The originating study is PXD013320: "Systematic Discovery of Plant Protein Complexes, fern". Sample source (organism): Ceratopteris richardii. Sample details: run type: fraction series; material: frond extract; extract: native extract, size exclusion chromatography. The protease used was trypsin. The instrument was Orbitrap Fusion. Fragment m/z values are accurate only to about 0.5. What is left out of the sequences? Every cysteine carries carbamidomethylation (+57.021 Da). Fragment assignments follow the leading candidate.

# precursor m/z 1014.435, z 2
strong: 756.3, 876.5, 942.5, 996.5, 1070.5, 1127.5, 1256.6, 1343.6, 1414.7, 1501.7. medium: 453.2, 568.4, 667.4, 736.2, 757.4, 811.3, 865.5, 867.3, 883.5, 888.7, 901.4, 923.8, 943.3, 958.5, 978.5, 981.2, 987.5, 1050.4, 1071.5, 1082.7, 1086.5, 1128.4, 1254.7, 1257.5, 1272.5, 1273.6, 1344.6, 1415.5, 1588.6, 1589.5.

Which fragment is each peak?
y3 +YDR	453.2
y4 +D	568.4
y6 +ST	756.3
y7 +W	942.5
y9 +GA	1070.5
y10 +G	1127.5
y11 +E	1256.6
y12 +S	1343.6
y13 +A	1414.7
y14 +S	1501.7
y15 +S	1588.6
y16^2+ +Y	876.5
b8	901.4
b9 +G	958.5
b11 +GA	1086.5
b12 +W	1272.5
y8-NH3	996.5
b6-H2O	667.4
b8-H2O	883.5
a10	987.5
y6 isotope	757.4
y7 isotope	943.3
y9 isotope	1071.5
y10 isotope	1128.4
y11 isotope	1257.5
b12 isotope	1273.6
y12 isotope	1344.6
y13 isotope	1415.5
y15 isotope	1589.5

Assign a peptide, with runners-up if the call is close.
1. LYYSSASEGGAWSTDYDR, 99%

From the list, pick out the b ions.
b8, b9, b11 and b12.

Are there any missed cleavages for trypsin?
No.

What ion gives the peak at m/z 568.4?
The peak at m/z 568.4 is y4: the last 4 residues (DYDR), charge 1+.

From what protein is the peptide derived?
Pesticidal crystal protein domain-containing protein (KP509_03G009700, A0A8T2V4X4), residues 360 to 377; number of other genes with the same peptide: 6.